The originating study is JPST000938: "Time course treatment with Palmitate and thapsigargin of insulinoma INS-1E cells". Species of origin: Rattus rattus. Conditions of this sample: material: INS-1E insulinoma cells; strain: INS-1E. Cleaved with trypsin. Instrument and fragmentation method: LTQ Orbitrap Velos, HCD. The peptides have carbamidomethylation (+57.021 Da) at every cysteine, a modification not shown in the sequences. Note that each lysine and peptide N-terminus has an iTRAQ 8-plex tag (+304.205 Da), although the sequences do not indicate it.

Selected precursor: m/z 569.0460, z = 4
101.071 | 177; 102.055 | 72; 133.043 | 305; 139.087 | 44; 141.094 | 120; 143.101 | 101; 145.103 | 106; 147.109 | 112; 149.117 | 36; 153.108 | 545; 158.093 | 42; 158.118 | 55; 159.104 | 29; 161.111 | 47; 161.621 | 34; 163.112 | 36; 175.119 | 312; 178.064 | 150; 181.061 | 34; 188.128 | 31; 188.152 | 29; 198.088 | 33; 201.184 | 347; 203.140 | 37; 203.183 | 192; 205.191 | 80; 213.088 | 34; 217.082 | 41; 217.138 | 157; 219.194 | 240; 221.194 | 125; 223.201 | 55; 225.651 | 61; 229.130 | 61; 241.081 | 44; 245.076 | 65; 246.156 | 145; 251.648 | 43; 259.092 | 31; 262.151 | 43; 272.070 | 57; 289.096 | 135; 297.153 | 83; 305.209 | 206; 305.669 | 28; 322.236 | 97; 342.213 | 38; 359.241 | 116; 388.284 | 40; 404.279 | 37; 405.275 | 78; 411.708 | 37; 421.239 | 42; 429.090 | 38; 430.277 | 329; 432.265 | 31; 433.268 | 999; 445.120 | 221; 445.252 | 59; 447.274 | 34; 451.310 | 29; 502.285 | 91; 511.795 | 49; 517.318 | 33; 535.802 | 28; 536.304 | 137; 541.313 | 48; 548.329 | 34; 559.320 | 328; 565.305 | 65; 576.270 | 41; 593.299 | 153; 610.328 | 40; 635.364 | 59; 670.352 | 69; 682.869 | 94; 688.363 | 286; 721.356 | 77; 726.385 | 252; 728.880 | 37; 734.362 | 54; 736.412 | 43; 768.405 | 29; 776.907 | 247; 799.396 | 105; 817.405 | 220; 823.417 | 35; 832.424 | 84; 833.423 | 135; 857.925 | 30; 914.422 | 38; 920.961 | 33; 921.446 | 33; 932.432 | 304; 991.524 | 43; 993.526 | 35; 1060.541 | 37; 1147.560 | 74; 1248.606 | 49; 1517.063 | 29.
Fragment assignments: 433.268 = b1 | 430.277 = y4 | 559.320 = y5 | 175.119 = y1 | 133.043 = imm(C(cam)) | 932.432 = y8 | 688.363 = y6 | 726.385 = y10²⁺ | 776.907 = y11²⁺ | 817.405 = y7 | 305.209 = tag ion | 101.071 = imm(Q) | 593.299 = b2 | 246.156 = y2 | 289.096 = CQ internal | 359.241 = y3 | 799.396 = y7-H2O | 682.869 = y9²⁺ | 832.424 = y12-NH3²⁺ | 405.275 = a1 | 721.356 = b3 | 102.055 = imm(E) | 670.352 = y6-H2O | 565.305 = a2 | 245.076 = DE internal | 229.130 = y2-NH3 | 635.364 = SKD internal | 541.313 = y5-H2O | 241.081 = EE-H2O internal | 736.412 = TSKD internal | 158.093 = y1-NH3 | 217.082 = DE-CO internal | 576.270 = b2-NH3 | 914.422 = y8-H2O | 342.213 = y3-NH3 | 728.880 = b7²⁺ | 548.329 = KD internal | 920.961 = y13²⁺ | 259.092 = EE internal | 857.925 = b9²⁺
Possible identities:
  QCQTSKDEEEALAR	0.99
Modified residues: only the fixed ones; Cleavages seen: 13 of 13; Source protein: CWF19-like protein 1 (Cwf19l1, A6JHE9); Residues whose order the peaks leave open: none